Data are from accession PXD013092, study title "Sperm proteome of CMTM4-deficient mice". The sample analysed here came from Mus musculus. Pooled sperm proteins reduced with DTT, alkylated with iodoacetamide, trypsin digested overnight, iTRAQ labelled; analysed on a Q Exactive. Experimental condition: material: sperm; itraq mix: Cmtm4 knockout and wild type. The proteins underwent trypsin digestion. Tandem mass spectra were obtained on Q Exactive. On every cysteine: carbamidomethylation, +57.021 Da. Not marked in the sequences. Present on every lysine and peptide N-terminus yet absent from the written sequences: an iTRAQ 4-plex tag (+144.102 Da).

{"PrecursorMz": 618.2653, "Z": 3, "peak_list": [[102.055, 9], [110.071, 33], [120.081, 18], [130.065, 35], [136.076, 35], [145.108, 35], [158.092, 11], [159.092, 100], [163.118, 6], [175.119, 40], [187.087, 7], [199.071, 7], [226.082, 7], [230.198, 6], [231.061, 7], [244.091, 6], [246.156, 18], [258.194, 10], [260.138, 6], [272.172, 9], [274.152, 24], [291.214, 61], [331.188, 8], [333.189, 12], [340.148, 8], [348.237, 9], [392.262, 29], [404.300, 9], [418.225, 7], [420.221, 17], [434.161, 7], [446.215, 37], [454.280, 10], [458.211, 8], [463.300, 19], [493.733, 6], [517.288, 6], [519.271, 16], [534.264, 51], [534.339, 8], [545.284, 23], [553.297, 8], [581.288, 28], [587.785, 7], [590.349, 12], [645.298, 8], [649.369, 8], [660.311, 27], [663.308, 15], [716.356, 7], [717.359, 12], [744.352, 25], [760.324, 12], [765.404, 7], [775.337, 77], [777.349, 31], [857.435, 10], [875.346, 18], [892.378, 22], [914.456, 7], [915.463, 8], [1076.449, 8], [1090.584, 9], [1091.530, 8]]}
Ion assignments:
y1+ 175.12
y2+ 246.16
y3+ 333.19
y4+ 420.22
y5+ 534.26
y6+ 663.31
y7+ 777.35
y8+ 892.38
b1+ 331.19
b2+ 446.22
b3+ 545.28
b4+ 660.31
b5+ 775.34
b7+ 1076.45
y1-NH3+ 158.09
y6-H2O+ 645.30
y7-NH3+ 760.32
y8-NH3+ 875.35
a2+ 418.23
a3+ 517.29
internal-NE-H2O 226.08
internal-DD 231.06
internal-NE 244.09
imm(E) 102.06
imm(W) 159.09
cleaved tag 145.11
Sequence: WDVDDWDNENSSAR
Conf.: firm
Formula: C75[13C]3H109N22[15N]O30
Mass error: -2.2 ppm
Matched intensity: 53%
Backbone bonds with an ion: 13 of 13
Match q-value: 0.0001
Species: Mus musculus
Observed mass: 1851.774 Da
Residues the ladder does not order: none